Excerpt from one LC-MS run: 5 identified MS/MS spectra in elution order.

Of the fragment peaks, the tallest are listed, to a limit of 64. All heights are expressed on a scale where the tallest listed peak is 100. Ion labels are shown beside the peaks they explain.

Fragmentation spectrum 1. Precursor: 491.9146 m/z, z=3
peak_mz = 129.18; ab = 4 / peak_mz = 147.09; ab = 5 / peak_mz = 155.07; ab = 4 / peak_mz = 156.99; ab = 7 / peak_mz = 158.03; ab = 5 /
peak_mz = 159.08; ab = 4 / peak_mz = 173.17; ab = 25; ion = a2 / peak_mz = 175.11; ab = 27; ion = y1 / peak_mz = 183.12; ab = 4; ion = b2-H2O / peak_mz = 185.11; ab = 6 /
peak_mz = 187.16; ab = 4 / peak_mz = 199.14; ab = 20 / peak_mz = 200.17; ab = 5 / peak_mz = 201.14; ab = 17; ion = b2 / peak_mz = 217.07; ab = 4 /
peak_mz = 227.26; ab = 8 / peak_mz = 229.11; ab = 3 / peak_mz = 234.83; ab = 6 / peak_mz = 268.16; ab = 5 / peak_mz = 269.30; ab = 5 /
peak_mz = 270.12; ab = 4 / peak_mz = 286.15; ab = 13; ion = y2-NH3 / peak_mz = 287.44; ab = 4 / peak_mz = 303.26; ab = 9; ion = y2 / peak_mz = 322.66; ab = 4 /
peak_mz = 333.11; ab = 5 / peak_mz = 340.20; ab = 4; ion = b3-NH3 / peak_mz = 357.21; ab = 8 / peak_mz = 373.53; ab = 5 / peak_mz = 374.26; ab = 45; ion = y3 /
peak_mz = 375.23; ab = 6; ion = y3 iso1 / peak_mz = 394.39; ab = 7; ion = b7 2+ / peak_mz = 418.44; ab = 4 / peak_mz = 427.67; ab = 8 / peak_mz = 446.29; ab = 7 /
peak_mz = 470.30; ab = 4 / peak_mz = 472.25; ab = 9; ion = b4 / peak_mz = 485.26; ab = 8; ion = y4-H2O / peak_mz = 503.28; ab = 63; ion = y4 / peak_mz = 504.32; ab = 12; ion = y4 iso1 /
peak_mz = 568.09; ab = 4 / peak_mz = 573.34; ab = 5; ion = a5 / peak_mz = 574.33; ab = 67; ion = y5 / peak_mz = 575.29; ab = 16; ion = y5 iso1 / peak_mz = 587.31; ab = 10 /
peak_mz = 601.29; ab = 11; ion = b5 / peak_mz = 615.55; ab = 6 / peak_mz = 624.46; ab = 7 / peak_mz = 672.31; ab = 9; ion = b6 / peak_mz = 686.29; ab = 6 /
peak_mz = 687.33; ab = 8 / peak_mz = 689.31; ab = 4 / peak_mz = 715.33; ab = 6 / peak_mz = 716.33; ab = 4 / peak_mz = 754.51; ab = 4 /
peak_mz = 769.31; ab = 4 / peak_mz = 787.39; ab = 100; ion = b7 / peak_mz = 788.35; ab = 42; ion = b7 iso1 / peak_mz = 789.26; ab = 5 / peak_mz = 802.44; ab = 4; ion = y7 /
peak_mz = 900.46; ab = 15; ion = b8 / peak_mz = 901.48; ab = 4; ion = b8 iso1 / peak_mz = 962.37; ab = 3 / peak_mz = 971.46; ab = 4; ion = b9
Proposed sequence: TVRDEADLAEAQR [confident]

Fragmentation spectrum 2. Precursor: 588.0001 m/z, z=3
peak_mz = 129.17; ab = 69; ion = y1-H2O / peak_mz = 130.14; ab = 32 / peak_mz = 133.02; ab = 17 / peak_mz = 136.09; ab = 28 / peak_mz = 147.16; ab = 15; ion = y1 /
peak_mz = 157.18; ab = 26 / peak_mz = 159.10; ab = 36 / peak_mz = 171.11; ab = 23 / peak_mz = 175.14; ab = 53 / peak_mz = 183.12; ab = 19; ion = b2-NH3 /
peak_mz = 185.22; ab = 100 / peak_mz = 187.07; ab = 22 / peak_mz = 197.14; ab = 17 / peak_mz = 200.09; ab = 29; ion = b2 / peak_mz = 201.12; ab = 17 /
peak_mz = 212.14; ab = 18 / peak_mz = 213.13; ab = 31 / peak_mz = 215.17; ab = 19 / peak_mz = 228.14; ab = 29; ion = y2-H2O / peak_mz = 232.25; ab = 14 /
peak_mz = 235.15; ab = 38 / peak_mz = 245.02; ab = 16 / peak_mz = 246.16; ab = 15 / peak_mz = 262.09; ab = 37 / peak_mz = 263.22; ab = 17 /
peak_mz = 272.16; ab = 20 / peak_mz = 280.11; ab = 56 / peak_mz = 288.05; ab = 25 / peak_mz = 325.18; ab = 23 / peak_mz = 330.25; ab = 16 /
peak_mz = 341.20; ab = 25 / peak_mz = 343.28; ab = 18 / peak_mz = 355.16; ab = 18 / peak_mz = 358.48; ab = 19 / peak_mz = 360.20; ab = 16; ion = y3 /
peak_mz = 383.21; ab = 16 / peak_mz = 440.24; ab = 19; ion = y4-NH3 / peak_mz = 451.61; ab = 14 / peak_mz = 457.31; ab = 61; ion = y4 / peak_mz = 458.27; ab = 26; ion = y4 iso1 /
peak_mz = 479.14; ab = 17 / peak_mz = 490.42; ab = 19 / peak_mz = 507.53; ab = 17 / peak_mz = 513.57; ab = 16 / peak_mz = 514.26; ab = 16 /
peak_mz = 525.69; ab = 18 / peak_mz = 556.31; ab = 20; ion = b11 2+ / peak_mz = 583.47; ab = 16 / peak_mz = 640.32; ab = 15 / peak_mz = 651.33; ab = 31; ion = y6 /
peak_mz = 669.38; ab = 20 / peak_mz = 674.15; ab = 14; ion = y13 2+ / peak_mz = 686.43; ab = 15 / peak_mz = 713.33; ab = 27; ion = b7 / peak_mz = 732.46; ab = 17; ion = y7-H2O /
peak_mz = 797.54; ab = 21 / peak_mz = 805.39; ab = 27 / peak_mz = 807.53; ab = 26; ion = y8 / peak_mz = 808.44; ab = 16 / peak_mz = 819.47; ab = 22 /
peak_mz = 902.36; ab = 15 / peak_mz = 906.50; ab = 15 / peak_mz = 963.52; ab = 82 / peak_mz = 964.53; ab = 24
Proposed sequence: AKDTLALIEGVGHPNVK [confident]

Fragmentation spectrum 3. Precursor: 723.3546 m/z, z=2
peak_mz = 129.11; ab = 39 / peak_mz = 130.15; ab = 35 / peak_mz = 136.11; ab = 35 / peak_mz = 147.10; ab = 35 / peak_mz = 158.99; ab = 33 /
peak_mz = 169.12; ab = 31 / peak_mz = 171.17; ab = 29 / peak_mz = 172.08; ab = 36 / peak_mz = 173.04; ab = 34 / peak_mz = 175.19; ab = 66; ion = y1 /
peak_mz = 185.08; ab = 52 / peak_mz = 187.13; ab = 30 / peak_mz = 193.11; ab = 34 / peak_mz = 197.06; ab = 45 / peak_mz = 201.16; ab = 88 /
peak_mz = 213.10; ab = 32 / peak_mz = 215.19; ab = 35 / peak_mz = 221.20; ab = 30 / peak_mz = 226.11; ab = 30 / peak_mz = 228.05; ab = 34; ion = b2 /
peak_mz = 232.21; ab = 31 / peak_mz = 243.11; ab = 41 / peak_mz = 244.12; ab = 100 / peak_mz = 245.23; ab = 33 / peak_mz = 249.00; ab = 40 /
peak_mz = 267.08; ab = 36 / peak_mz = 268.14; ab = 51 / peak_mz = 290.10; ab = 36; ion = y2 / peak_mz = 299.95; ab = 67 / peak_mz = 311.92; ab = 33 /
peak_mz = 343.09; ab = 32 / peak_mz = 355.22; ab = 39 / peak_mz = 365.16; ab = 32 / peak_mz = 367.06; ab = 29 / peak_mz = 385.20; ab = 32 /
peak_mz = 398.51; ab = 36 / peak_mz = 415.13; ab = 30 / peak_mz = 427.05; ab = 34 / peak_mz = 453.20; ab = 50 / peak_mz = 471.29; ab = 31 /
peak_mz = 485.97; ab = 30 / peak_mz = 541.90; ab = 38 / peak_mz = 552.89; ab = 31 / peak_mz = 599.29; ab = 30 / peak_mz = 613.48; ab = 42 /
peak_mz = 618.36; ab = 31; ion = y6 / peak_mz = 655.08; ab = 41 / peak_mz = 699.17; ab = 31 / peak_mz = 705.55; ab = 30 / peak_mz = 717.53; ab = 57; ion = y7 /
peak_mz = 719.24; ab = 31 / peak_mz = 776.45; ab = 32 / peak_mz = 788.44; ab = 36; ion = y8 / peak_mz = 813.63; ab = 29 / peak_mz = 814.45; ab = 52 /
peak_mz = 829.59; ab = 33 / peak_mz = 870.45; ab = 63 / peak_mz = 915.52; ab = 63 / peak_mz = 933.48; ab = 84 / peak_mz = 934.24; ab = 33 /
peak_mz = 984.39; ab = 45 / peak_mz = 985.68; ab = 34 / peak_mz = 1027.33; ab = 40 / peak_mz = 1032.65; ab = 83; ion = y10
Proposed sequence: LNGEPFAVAAADDR [fairly confident]

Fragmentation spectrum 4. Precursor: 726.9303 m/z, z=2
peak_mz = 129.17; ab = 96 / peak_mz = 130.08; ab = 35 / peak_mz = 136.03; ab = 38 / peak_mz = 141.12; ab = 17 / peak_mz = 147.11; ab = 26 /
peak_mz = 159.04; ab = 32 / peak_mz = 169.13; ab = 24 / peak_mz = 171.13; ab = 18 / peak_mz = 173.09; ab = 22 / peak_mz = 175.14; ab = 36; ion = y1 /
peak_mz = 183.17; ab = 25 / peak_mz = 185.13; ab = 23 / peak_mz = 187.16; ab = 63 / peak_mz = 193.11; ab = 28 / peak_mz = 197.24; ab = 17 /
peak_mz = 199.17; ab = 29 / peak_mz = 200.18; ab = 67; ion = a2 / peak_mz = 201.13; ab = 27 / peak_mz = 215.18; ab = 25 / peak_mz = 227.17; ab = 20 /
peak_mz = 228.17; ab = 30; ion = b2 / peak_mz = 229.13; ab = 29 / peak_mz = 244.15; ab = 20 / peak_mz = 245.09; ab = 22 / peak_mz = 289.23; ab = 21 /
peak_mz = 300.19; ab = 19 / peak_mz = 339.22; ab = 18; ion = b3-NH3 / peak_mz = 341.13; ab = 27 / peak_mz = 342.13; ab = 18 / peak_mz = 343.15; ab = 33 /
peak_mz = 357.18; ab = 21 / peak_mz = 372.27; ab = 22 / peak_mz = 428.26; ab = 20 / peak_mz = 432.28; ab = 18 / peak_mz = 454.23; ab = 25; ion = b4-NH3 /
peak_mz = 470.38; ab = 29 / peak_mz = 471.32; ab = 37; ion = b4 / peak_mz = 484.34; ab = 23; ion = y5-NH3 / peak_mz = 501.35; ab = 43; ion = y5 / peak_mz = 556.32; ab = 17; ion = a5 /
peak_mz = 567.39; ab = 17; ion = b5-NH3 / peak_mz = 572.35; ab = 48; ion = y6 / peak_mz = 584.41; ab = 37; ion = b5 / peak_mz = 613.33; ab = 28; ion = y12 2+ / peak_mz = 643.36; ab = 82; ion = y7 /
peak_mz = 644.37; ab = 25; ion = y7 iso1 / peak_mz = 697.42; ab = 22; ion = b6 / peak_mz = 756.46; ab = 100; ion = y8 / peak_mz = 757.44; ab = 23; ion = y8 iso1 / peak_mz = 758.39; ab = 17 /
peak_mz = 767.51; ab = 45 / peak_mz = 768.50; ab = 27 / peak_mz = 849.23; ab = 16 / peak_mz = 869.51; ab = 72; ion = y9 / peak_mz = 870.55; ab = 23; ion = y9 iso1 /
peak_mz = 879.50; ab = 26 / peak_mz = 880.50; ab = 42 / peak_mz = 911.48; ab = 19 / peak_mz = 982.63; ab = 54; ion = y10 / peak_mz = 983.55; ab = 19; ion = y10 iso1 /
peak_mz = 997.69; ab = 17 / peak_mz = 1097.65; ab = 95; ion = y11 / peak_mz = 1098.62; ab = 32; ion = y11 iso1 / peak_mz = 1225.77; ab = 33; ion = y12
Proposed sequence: NLKDLLLAAPAGTR [confident]

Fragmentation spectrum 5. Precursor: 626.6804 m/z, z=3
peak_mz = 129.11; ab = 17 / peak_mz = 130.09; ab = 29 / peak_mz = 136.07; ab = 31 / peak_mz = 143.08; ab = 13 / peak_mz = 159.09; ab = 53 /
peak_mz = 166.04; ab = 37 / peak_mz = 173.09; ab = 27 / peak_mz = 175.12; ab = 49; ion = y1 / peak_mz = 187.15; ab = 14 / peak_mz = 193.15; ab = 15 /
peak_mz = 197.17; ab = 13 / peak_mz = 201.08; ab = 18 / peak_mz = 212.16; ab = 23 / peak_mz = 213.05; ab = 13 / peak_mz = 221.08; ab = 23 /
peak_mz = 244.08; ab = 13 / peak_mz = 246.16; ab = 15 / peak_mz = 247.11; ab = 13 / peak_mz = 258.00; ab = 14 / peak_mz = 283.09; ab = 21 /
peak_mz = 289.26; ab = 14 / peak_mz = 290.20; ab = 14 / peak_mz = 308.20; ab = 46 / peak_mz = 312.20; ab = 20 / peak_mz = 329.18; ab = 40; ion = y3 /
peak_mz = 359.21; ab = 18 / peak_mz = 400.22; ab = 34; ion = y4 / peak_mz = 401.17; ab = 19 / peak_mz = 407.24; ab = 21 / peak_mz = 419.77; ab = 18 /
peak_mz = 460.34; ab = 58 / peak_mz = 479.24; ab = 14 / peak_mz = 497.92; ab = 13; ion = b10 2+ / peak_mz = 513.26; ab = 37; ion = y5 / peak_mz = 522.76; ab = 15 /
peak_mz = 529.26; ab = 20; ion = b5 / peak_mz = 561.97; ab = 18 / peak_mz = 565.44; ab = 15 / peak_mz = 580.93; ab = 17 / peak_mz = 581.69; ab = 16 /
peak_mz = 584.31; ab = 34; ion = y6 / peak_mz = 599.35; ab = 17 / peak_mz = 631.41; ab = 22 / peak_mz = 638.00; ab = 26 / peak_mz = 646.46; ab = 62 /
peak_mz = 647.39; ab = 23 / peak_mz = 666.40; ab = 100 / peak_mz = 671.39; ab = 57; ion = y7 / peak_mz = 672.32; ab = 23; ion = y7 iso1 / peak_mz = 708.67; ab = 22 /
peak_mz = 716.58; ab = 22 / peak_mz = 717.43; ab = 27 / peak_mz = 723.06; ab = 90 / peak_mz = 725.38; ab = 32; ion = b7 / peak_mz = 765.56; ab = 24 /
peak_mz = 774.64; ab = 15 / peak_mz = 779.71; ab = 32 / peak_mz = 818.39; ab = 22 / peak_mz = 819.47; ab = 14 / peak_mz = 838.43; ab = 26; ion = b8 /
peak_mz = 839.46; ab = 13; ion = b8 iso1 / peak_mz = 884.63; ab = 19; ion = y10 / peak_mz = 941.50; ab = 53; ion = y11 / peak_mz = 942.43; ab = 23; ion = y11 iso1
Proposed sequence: VM[Oxidation]PNAPVIVGGGVSALAPGR [confident]

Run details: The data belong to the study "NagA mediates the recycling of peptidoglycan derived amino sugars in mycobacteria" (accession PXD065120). The sample material stems from Mycolicibacterium smegmatis. Cells grown in 7H9 to OD600 0.8, lysed by lysozyme, bead-beating and sonication; proteins run briefly on SDS-PAGE, in-gel trypsin digestion; nanoLC on Orbitrap Fusion, HCD, label-free. Experimental condition: material: whole cells; medium: Middlebrook 7H9; time: mid-exponential phase (OD600 0.8); genotype: nagA deletion mutant. Protease used: trypsin. Data acquired on Orbitrap Fusion. Fragment tolerance: 0.5 m/z.